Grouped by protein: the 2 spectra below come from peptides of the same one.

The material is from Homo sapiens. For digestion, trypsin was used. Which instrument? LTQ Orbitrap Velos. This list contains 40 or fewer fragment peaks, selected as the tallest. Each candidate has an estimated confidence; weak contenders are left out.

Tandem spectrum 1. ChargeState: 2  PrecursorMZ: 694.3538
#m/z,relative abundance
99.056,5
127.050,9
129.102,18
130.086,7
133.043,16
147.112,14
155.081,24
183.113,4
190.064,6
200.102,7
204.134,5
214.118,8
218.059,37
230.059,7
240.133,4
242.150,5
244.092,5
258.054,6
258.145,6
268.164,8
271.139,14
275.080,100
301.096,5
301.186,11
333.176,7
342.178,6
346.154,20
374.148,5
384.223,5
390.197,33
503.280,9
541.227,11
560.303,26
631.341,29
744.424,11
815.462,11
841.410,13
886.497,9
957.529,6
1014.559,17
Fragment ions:
- y1 +K, 147.112
- y3 +GE, 333.176
- y4 +G, 390.197
- y5 +I, 503.280
- y6 +G, 560.303
- y7 +A, 631.341
- y8 +I, 744.424
- y9 +A, 815.462
- y10 +A, 886.497
- y11 +A, 957.529
- y12 +G, 1014.559
- b2 +C[Carbamidomethyl]G, 218.059
- b3 +G, 275.080
- b4 +V, 374.148
- y1-H2O, 129.102
- y1-NH3, 130.086
- y2-H2O, 258.145
- a1, 133.043
- a2, 190.064
- a4, 346.154
- int GAA, 200.102
- int GGV, 214.118
- int IAG, 242.150
- int GGE, 244.092
- int GGVG, 271.139
First choice: C[Carbamidomethyl]GGVGAAAIAGIGGEK - near certain

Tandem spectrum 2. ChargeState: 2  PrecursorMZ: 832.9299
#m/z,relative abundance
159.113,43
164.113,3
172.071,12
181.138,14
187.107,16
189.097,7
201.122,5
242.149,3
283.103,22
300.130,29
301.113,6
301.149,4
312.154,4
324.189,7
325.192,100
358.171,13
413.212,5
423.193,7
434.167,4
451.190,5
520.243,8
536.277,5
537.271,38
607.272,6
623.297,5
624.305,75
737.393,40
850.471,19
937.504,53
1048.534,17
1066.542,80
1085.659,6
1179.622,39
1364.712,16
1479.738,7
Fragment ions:
- y1 +R[Label:13C(6)], 181.138
- y3 +GS, 325.192
- y5 +PD, 537.271
- y6 +S, 624.305
- y7 +I, 737.393
- y8 +L, 850.471
- y9 +S, 937.504
- y10 +E, 1066.542
- y11 +I, 1179.622
- y13 +GQ, 1364.712
- b2 +SV, 187.107
- b3 +N, 301.149
- b4 +G, 358.171
- y1-NH3, 164.113
- y4-NH3, 423.193
- y5-NH3, 520.243
- y6-NH3, 607.272
- y10-H2O, 1048.534
- a2, 159.113
- int NG, 172.071
- int SL, 201.122
- int QI, 242.149
- int NGQ, 300.130
- int NGQI, 413.212
First choice: SVNGQIESLISPDGSR[Label:13C(6)] - near certain

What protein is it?
Collagen alpha-1(III) chain (COL3A1, P02461).

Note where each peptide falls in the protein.
CGGVGAAAIAGIGGEK (1197-1212), SVNGQIESLISPDGSR (1240-1255).

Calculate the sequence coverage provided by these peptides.
Coverage = 32/1466 residues = 2%.